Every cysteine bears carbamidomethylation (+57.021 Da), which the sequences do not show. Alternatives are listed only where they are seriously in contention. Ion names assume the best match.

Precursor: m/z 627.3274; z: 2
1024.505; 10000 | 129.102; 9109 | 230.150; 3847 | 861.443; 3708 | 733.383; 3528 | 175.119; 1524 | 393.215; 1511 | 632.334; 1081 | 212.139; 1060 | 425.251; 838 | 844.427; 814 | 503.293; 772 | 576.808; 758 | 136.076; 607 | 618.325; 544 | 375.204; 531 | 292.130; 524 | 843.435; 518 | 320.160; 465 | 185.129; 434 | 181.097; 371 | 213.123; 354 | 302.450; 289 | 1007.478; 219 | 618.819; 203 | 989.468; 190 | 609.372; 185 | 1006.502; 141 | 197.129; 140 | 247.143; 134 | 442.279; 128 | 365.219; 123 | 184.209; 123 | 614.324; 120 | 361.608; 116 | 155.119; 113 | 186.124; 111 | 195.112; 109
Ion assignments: 175.119: y1 +R; 503.293: y4 +QSL; 632.334: y5 +E; 733.383: y6 +T; 861.443: y7 +Q; 1024.505: y8 +Y; 576.808: y9(2+) +K; 230.150: b2 +TK; 393.215: b3 +Y; 614.324: y5-H2O; 843.435: y7-H2O; 1006.502: y8-H2O; 1007.478: y8-NH3; 212.139: b2-H2O; 213.123: b2-NH3; 375.204: b3-H2O; 365.219: a3; 618.325: prec-H2O(2+); 618.819: prec-NH3(2+); 292.130: int(YQ); 136.076: Y immonium
Peptide call: TKYQTEQSLR (confident)
PTMs: none
Calculated mass: 1252.6412 Da
Error: -0.7 ppm
Explained intensity: 70%
Organism: Homo sapiens
Observed mass: 1252.640 Da
Order taken from the database: Q7-L9

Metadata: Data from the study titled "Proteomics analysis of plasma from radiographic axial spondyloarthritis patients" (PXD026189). Sampled organism(s): Homo sapiens. Plasma proteomics of biologic-naive axial spondyloarthritis patients before and during treatment with the TNF inhibitor adalimumab, sampled at baseline, day 3-5, week 2 and week 14. Patients were classified as responders or non-responders by ASAS20 at week 14 to find markers of treatment effect and response. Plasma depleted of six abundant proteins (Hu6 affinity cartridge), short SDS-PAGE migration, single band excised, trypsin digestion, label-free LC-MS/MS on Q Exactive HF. Conditions of this sample: material: depleted plasma; treatment: adalimumab; clinical group: axial spondyloarthritis, non-responder. The sample was digested using trypsin. Spectra were acquired on Q Exactive HF.